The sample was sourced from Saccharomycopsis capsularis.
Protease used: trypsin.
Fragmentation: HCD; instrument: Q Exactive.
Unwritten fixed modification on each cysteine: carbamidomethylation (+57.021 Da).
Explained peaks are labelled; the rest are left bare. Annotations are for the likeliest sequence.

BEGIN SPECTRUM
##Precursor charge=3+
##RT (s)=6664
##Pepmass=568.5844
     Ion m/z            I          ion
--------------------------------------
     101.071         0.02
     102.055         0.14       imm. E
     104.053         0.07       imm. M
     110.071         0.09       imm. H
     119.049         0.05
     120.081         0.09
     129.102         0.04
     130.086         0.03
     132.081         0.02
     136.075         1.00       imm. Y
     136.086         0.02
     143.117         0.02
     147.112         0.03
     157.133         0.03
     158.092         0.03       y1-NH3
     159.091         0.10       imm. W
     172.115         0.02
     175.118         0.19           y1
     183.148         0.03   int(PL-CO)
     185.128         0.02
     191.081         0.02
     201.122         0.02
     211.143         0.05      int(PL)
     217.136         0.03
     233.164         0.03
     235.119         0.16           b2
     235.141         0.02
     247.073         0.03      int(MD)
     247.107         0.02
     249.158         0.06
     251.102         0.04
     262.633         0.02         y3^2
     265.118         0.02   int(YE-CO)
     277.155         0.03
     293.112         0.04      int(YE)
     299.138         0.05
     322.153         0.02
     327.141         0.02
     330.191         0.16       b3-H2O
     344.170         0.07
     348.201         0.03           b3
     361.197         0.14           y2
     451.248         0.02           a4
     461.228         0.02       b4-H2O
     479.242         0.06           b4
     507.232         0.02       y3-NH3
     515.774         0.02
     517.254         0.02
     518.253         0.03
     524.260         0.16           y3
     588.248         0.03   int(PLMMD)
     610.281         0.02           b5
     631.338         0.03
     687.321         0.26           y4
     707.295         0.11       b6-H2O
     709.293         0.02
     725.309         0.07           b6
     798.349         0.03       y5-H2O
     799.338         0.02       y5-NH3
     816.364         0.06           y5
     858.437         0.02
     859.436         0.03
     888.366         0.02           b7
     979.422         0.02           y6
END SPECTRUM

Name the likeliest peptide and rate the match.
HPLMMDYEYYWR
Confidence in the match: near certain
Other candidates: none close

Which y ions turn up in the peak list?
y1, y2, y3, y4, y5 and y6.